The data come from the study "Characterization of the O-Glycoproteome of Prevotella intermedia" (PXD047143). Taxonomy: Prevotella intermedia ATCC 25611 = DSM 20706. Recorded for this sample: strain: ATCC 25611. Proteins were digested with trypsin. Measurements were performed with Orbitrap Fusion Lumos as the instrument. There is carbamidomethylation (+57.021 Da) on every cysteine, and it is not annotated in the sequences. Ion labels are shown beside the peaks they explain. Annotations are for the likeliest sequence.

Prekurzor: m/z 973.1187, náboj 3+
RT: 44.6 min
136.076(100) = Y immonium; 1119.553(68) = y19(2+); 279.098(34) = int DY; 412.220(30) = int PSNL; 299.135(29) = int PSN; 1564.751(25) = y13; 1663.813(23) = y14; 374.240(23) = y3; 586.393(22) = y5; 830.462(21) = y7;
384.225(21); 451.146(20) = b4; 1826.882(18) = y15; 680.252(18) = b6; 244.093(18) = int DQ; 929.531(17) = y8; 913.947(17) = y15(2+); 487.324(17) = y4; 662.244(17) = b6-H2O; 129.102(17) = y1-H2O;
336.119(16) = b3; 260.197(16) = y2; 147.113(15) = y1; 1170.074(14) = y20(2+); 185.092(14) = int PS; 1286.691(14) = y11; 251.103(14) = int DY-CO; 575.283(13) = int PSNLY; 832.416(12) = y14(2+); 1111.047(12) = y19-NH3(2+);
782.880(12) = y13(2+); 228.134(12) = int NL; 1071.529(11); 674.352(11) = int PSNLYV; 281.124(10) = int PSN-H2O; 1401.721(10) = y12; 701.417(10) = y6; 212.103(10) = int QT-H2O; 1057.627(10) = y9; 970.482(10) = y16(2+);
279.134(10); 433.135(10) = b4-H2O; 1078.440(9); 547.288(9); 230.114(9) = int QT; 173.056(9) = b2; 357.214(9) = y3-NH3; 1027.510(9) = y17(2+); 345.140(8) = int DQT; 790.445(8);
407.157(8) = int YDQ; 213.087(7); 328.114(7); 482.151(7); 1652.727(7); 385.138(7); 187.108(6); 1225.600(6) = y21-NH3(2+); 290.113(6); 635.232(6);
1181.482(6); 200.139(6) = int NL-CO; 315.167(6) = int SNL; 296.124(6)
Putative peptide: GDYDQTPSNLYVM[+31.9898]DNDKVEDVLNIK
Assignment confidence: 90%
Modified residues: dioxidation on M13 | Formula: C124H193N31O48S | Precursor mass error: +0.3 ppm | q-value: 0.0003 | Neutral mass: 2916.334 Da